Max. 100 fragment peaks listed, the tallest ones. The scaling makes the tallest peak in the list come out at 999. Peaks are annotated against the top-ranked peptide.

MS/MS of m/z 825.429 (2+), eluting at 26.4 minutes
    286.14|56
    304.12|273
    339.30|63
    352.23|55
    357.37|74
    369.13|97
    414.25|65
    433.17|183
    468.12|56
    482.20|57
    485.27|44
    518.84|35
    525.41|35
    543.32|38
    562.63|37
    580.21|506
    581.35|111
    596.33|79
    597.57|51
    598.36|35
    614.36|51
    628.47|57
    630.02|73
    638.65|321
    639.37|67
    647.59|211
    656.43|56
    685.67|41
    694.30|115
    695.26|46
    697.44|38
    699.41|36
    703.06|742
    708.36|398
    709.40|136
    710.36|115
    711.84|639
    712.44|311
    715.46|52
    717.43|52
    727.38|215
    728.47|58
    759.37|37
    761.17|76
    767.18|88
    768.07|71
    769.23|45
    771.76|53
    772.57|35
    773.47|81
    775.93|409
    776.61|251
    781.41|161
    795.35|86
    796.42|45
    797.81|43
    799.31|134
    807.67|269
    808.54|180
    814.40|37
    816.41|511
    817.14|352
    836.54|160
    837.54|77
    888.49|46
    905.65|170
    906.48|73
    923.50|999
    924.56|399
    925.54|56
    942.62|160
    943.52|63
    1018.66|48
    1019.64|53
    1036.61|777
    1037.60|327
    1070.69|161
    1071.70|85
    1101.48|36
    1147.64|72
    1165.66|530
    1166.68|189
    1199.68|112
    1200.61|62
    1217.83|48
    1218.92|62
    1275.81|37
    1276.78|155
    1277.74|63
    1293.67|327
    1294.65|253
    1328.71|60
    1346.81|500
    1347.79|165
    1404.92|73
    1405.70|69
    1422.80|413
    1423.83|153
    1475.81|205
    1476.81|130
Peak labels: 304.12 [y2 +ER], 433.17 [y3 +E], 580.21 [y4 +F], 708.36 [y5 +K], 836.54 [y6 +Q], 923.50 [y7 +S], 1036.61 [y8 +L], 518.84 [y8²⁺], 1165.66 [y9 +E], 1293.67 [y10 +Q], 647.59 [y10²⁺], 1422.80 [y11 +E], 711.84 [y11²⁺], 775.93 [y12²⁺ +K], 357.37 [b3 +VKE], 485.27 [b4 +Q], 614.36 [b5 +E], 727.38 [b6 +L], 814.40 [b7 +S], 942.62 [b8 +Q], 1070.69 [b9 +K], 1217.83 [b10 +F], 1346.81 [b11 +E], 1475.81 [b12 +E], 286.14 [y2-H2O], 1018.66 [y8-H2O], 1019.64 [y8-NH3], 1147.64 [y9-H2O], 339.30 [b3-H2O], 596.33 [b5-H2O], 1199.68 [b10-H2O], 1328.71 [b11-H2O], 699.41 [a6], 816.41 [precursor-H2O²⁺], 581.35 [y4 iso1], 728.47 [b6 iso1], 837.54 [y6 iso1], 924.56 [y7 iso1], 943.52 [b8 iso1], 1037.60 [y8 iso1], 1071.70 [b9 iso1], 1166.68 [y9 iso1], 1294.65 [y10 iso1], 1347.79 [b11 iso1], 1423.83 [y11 iso1], 1476.81 [b12 iso1]
Best hit: VKEQELSQKFEER
Confidence: near certain, 99%
Modifications: none; Elemental formula: C71H116N20O25; Monoisotopic mass: 1648.8420 Da; Matched intensity: 65%; Bond coverage: 12 of 12; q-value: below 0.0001; Measured neutral mass: 1648.843 Da; Residues whose order the peaks leave open: none

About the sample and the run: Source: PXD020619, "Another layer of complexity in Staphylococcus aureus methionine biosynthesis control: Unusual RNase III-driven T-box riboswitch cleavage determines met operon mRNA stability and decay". Sample: Staphylococcus aureus subsp. aureus str. Newman. Experimental condition: strain: Newman; material: cells; medium: chemically defined medium without methionine; treatment: methionine addition after methionine deprivation; dose: 10 mM methionine; time: 240 min after methionine addition; method: Orbitrap Elite, label-free. The digest was prepared with trypsin. How were the ions fragmented? By CID. MS2 resolution: low (0.5 m/z tolerance).